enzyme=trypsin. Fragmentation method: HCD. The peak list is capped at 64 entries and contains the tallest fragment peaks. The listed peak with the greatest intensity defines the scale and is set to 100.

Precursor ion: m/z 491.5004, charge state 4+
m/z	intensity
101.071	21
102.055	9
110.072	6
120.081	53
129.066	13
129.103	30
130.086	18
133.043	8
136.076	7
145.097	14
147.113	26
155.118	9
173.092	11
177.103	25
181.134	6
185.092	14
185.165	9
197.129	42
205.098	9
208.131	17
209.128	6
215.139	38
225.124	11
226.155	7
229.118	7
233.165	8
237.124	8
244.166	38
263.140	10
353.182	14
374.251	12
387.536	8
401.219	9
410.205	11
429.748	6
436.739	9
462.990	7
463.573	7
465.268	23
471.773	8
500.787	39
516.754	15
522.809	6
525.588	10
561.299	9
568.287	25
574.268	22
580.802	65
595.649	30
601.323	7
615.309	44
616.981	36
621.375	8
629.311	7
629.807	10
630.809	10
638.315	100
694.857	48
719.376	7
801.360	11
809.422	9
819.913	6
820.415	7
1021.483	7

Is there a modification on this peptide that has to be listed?
Yes. Modification(s): carbamidomethylation on C8.

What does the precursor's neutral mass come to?
It comes to 1961.972 Da, via (m/z − 1.00728) × 4.

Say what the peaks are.
  101.071 Q immonium
  102.055 a_1
  120.081 F immonium
  129.103 y_1-H2O
  130.086 y_1-NH3
  133.043 C(cam) immonium
  147.113 y_1
  177.103 int GF-CO
  205.098 int GF
  215.139 a_2
  225.124 b_2-H2O
  229.118 int LD
  353.182 b_3-H2O
  374.251 y_3
  387.536 y_10^3+
  410.205 b_4-H2O
  429.748 y_7^2+
  463.573 y_12^3+
  465.268 y_8^2+
  500.787 y_9^2+
  580.802 y_10^2+
  629.311 y_11-H2O^2+
  629.807 y_11-NH3^2+
  638.315 y_11^2+
  694.857 y_12^2+

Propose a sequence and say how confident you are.
EIQGFLDC[Carbamidomethyl]AARAQEARK
Estimated confidence: firm